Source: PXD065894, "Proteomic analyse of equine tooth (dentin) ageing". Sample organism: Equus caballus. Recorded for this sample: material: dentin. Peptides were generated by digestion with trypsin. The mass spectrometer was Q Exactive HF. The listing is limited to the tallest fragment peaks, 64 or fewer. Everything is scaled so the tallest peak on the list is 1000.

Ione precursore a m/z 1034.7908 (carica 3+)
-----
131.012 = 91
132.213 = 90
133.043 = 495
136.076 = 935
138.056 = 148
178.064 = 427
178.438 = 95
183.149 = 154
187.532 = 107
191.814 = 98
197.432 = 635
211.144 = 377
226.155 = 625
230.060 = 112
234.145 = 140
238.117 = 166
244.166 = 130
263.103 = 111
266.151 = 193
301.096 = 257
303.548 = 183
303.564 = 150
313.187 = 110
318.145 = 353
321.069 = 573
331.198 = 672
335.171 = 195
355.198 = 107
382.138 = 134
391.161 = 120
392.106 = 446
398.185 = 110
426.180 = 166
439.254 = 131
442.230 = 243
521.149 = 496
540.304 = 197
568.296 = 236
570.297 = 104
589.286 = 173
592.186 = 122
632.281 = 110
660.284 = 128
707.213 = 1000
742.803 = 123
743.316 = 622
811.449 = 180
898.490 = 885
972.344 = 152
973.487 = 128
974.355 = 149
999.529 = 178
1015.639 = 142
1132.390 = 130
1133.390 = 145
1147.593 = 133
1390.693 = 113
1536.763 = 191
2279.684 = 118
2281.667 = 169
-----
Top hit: C(+57.02)C(+57.02)AEADPPAC(+57.02)YATVFDQFTPLVEEPKS 0.99
PTMs: carbamidomethylation on C1, carbamidomethylation on C2 and carbamidomethylation on C10
Elemental formula: C135H200N32O46S3
Cleavages seen: 12 of 26
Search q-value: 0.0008
Source protein: Albumin (ALB, A0A3Q2I2E9)
Location: 420-446
Measured neutral mass: 3101.351 Da
Termini: one end was not made by the enzyme
Stretches of unproven order: P7-C10, Y11-V14, F15-F18, P20-V22, K26-S27
Assigned peaks:
b6 707.213
immonium Y 136.076
y8 898.490
y3 331.198
internal PK 226.155
b2 321.069
b4 521.149
a1 133.043
b3 392.106
internal PL 211.144
y4-H2O 442.230
internal PLVEE 568.296
internal PPA 266.151
y13 1536.763
y9 999.529
y5 589.286
internal PPAC(+57.02) 426.180
internal PL-CO 183.149
b10 isotope 1133.390
y2 234.145
internal PLVE 439.254
b10 1132.390
internal PPAC(+57.02)YA 660.284
b5 592.186
internal FDQ 391.161
internal FD 263.103
y3-H2O 313.187
internal EPK 355.198